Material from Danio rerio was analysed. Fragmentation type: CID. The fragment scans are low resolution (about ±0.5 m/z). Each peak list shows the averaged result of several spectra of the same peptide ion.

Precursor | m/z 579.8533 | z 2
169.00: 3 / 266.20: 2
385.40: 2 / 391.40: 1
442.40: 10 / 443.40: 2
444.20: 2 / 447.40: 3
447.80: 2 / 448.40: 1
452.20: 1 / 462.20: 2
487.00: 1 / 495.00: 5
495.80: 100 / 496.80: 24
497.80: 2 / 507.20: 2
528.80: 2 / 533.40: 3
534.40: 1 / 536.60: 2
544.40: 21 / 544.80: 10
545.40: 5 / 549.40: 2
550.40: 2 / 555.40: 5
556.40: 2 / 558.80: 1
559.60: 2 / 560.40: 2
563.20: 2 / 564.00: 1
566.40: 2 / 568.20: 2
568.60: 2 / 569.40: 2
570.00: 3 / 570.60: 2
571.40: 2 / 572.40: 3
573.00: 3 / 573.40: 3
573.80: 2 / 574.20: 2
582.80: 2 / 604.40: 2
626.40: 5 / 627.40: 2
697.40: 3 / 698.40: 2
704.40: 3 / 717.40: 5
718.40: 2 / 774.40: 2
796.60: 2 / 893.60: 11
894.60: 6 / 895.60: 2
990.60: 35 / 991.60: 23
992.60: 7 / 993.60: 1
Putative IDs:
* APPPVAALGPLR	99%
Theoretical neutral mass: 1157.6921 Da
Explained intensity: 66%
Bond coverage: 7 of 11
Annotated peaks: 169.00 is b2, 442.40 is y4, 443.40 is y4 iso1, 447.40 is y9^2, 495.80 is y10^2, 533.40 is b6, 534.40 is b6 iso1, 544.40 is y11^2, 555.40 is y5, 556.40 is y5 iso1, 604.40 is b7, 626.40 is y6, 627.40 is y6 iso1, 697.40 is y7, 698.40 is y7 iso1, 717.40 is b8, 718.40 is b8 iso1, 893.60 is y9, 894.60 is y9 iso1, 990.60 is y10, 991.60 is y10 iso1